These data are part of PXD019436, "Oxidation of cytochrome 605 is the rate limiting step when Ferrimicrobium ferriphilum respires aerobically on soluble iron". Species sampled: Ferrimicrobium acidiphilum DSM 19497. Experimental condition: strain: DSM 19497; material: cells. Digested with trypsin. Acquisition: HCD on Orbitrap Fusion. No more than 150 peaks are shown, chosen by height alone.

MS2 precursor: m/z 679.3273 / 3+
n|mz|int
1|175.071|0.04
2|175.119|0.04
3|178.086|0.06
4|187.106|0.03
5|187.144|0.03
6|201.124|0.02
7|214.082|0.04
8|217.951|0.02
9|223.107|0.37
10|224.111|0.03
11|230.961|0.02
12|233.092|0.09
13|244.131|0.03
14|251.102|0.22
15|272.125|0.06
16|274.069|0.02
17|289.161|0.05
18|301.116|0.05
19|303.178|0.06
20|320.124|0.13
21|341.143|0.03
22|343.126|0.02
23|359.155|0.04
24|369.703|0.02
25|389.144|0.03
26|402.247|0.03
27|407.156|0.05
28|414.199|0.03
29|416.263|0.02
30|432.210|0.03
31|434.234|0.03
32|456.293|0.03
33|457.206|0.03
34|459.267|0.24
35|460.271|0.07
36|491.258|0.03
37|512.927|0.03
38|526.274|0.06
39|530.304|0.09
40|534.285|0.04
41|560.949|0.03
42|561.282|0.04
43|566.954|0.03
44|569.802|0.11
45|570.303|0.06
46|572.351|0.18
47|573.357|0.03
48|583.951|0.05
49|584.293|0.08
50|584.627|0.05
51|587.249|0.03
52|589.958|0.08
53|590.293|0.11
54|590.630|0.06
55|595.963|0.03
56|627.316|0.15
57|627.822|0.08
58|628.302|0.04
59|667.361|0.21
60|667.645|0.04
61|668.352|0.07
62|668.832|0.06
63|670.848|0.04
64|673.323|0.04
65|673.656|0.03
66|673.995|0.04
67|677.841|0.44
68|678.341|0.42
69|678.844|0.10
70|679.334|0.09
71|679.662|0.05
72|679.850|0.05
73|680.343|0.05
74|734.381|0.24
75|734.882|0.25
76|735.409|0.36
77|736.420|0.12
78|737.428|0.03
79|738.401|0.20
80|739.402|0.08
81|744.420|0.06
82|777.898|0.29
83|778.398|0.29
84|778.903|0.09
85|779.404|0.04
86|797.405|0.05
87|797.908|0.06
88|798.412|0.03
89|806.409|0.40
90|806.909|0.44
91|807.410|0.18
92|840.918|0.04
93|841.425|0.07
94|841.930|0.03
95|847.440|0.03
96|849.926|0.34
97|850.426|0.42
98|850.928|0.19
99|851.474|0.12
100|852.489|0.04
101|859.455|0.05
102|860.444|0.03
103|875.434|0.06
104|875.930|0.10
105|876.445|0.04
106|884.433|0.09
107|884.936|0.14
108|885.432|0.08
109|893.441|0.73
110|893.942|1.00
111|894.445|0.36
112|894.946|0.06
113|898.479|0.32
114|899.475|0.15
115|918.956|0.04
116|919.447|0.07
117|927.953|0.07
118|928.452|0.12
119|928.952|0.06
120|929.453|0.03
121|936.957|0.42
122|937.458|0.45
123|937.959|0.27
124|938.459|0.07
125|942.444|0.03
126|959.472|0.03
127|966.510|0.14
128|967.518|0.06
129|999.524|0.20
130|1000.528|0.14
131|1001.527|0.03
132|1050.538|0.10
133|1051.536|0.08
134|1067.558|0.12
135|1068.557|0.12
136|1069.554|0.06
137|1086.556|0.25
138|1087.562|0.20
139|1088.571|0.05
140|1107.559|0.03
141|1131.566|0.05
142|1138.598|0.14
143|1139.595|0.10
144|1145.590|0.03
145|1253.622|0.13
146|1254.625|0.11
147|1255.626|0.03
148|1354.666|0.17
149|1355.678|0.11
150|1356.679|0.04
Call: YSSSGSLTDATDLAHNLGAR
Confidence: 99%
Modified residues: none | Chemical formula: C84H134N26O33 | Mass error: -0.3 ppm | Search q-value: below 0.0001 | Protein: Glutamine-dependent NAD(+) synthetase (nadE, A0A0D8FV23) | Organism: Ferrimicrobium acidiphilum | Measured neutral mass: 2034.960 Da | Residues whose order the peaks leave open: D12-L13, G18-A19
Assignments: y18^2+ isotope (893.942) | y18^2+ (893.441) | y19^2+ isotope (937.458) | y16^2+ isotope (806.909) | y19^2+ (936.957) | y17^2+ isotope (850.426) | y16^2+ (806.409) | a2 (223.107) | y18^2+ 2nd isotope (894.445) | y17^2+ (849.926) | y15^2+ (777.898) | y15^2+ isotope (778.398) | y19^2+ 2nd isotope (937.959) | y14^2+ isotope (734.882) | y14^2+ (734.381) | b2 (251.102) | y6 (667.361) | y7 (738.401) | y17^2+ 2nd isotope (850.928) | y16^2+ 2nd isotope (807.410) | y13 (1354.666) | y12^2+ (627.316) | y11 (1138.598) | y18-H2O^2+ isotope (884.936) | y9 (966.510) | b3-H2O (320.124) | y12 (1253.622) | y10 isotope (1068.557) | y10 (1067.558) | y19-NH3^2+ (928.452) | y12 isotope (1254.625) | y13 isotope (1355.678) | y11^2+ (569.802) | y10-NH3 (1050.538) | y11 isotope (1139.595) | y5 (530.304) | y18-H2O^2+ (884.433) | y15^2+ 2nd isotope (778.903) | b2-H2O (233.092) | y18-H2O^2+ 2nd isotope (885.432) | y12^2+ isotope (627.822) | y10-NH3 isotope (1051.536) | y7 isotope (739.402) | y19-H2O^2+ (927.953) | y17-H2O^2+ isotope (841.425) | y19^2+ 3rd isotope (938.459) | y3 (303.178) | y18^2+ 3rd isotope (894.946) | y9 isotope (967.518) | y19-NH3^2+ isotope (928.952) | y11^2+ isotope (570.303) | y13-H2O^2+ (668.832) | y10 2nd isotope (1069.554) | y16-H2O^2+ isotope (797.908) | y16-H2O^2+ (797.405) | b4-H2O (407.156) | y1 (175.119) | p-H2O^3+ 2nd isotope (673.995) | y17-H2O^2+ (840.918) | y15^2+ 3rd isotope (779.404) | y13 2nd isotope (1356.679) | int. SS (175.071) | p-H2O^3+ (673.323) | y10^2+ (534.285) | y17-H2O^2+ 2nd isotope (841.930) | p-H2O^3+ isotope (673.656) | y16-H2O^2+ 2nd isotope (798.412) | a2 isotope (224.111) | y18^3+ (595.963) | y19-NH3^2+ 2nd isotope (929.453) | y17^3+ (566.954) | y12 2nd isotope (1255.626) | int. SL (201.124) | y7^2+ (369.703) | y4 (416.263)